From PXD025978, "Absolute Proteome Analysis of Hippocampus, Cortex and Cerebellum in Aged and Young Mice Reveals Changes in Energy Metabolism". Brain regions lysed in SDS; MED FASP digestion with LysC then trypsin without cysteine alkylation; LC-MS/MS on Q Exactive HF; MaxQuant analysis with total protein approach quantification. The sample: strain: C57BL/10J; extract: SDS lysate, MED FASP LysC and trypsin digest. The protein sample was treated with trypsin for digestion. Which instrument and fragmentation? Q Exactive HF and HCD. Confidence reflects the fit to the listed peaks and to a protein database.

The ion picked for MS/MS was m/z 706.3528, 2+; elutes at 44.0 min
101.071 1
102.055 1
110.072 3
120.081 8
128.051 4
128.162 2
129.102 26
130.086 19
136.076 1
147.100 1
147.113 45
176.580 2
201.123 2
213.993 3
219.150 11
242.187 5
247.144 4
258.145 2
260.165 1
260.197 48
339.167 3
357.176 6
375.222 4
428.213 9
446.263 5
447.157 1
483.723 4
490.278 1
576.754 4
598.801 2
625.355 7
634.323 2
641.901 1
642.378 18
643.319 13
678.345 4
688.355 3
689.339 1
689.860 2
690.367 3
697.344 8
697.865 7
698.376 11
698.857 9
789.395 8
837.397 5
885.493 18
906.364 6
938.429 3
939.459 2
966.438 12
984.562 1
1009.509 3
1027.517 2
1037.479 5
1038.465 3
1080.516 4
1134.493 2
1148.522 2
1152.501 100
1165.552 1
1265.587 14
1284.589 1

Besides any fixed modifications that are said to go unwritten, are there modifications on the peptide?
No.

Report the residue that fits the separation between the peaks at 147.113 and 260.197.
It works out to 113.084, which fits leucine or isoleucine (L/I) (residue mass 113.084).

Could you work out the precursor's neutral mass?
From (m/z − 1.00728) × 2 we get 1410.691 Da.

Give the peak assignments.
147.113 y1 +K; 260.197 y2 +I; 375.222 y3 +D; 446.263 y4 +A; 1165.552 y10; 247.144 b2 +FV; 490.278 b4 +SR; 837.397 b7 +SEM; 966.438 b8 +E; 483.723 b8^2+; 1037.479 b9 +A; 1152.501 b10 +D; 576.754 b10^2+; 1265.587 b11 +I; 129.102 y1-H2O; 130.086 y1-NH3; 242.187 y2-H2O; 1148.522 y10-NH3; 1134.493 b10-H2O; 219.150 a2; 697.344 p-H2O^2+; 447.157 int. MEAD; 102.055 immonium E; 120.081 immonium F

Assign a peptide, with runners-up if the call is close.
FVSRSEMEADIK
Certainty: 0.99

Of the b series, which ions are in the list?
b2, b4, b7, b8, b9, b10 and b11.